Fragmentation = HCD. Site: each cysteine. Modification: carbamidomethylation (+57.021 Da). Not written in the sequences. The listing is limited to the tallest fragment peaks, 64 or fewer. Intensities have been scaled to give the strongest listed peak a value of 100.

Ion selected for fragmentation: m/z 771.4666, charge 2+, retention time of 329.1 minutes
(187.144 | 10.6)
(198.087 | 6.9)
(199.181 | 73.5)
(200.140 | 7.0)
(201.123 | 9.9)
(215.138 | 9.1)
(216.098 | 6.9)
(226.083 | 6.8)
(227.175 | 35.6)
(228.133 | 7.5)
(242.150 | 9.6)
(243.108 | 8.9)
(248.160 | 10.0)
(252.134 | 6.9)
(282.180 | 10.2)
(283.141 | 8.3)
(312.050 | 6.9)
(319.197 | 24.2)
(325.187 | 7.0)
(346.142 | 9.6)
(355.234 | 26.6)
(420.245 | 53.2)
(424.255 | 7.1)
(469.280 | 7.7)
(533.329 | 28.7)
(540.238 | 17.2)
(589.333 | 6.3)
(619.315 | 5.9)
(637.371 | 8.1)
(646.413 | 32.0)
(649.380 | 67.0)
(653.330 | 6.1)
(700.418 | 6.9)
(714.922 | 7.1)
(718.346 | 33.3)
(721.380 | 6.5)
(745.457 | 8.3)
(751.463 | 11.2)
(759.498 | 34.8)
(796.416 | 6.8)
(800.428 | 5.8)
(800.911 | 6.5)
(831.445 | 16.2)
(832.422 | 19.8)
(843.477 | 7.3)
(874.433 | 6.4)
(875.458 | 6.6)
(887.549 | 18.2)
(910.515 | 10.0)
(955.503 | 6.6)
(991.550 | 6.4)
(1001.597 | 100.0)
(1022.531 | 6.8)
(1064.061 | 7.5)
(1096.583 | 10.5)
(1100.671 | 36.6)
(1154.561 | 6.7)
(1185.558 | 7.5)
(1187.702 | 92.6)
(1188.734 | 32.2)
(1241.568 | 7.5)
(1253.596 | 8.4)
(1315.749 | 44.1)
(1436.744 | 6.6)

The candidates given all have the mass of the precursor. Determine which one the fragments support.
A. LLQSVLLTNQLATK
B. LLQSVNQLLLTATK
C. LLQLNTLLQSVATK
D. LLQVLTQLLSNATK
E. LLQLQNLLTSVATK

B - LLQSVNQLLLTATK. Ion types: b and y; matched: 9 for A, 14 for B, 7 for C, 7 for D and 7 for E.

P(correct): 99%
Interpreted peaks:
* 187.144 = LT-CO internal
* 198.087 = QS-H2O internal
* 199.181 = a2
* 215.138 = LT internal
* 216.098 = QS internal
* 227.175 = b2
* 242.150 = LQ internal
* 243.108 = NQ internal
* 248.160 = y2
* 319.197 = y3
* 355.234 = b3
* 420.245 = y4
* 424.255 = b4-H2O
* 469.280 = NQLL internal
* 533.329 = y5
* 637.371 = b6-H2O
* 646.413 = y6
* 649.380 = y12-H2O^2+
* 714.922 = y13^2+
* 759.498 = y7
* 887.549 = y8
* 1001.597 = y9
* 1100.671 = y10
* 1187.702 = y11
* 1315.749 = y12